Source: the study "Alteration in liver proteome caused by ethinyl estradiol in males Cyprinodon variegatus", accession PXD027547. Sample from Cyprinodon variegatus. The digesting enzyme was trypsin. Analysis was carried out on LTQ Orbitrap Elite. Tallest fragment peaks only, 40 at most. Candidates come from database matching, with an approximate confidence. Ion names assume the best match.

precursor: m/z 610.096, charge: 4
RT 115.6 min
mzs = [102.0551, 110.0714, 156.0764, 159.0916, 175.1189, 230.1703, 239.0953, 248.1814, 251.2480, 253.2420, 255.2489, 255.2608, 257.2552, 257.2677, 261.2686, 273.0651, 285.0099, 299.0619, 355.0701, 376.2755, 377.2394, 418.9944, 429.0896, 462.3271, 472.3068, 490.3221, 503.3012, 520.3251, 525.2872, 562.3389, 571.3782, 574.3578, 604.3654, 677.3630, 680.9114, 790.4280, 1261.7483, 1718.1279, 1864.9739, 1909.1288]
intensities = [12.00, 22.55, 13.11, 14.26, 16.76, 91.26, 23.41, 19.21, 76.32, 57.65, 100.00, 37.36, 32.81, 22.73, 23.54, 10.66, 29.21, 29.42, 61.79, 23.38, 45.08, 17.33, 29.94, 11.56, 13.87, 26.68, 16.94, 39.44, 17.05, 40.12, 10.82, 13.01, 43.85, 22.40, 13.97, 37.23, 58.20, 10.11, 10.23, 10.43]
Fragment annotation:
y1: 376.2755
y3: 562.3389
y4: 677.3630
y6(2+): 574.3578
y7: 1261.7483
y8(2+): 680.9114
b1: 377.2394
b2: 490.3221
b3: 604.3654
b5: 790.4280
b2-18: 472.3068
a2: 462.3271
internal VNK(tmt): 571.3782
imm. E: 102.0551
intact tag: 230.1703
Putative peptide: (tmt)-FLNADGTEVNK(tmt)LDGEK(tmt) [0.99]
Calculated mass: 2436.3469 Da
Backbone bonds with an ion: 10 of 15